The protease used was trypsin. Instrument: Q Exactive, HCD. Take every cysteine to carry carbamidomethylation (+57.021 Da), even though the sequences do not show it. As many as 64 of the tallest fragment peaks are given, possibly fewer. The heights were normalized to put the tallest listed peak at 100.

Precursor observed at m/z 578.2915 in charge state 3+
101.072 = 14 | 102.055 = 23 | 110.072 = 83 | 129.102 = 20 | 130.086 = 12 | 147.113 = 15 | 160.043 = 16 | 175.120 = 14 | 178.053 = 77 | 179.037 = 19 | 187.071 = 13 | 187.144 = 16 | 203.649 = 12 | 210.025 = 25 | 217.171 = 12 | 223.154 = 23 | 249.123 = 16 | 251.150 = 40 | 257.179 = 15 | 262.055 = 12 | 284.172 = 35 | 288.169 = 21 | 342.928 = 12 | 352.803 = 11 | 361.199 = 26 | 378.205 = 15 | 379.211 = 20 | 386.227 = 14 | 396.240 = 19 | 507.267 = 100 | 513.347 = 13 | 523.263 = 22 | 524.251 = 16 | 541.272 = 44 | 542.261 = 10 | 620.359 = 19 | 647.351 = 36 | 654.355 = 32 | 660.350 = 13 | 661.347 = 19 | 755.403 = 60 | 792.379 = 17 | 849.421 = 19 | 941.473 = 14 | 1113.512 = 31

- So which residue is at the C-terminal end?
  Lysine, i.e. K.

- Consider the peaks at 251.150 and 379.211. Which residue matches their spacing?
  The residue matching the gap of 128.061 is glutamine (Q), residue mass 128.059.

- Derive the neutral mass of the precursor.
  1731.853 Da, where the mass equals 3 times (m/z − 1.00728).

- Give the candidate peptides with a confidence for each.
  HLQQIGDGETIEQHK, almost certain

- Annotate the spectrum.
  147.113 = y1, 284.172 = y2, 541.272 = y4, 654.355 = y5, 755.403 = y6, 378.205 = y6^2+, 941.473 = y8, 1113.512 = y10, 251.150 = b2, 379.211 = b3, 507.267 = b4, 849.421 = b8, 129.102 = y1-H2O, 130.086 = y1-NH3, 523.263 = y4-H2O, 524.251 = y4-NH3, 361.199 = b3-H2O, 660.350 = b6-NH3, 223.154 = a2, 187.071 = internal-GE, 101.072 = imm Q, 102.055 = imm E, 110.072 = imm H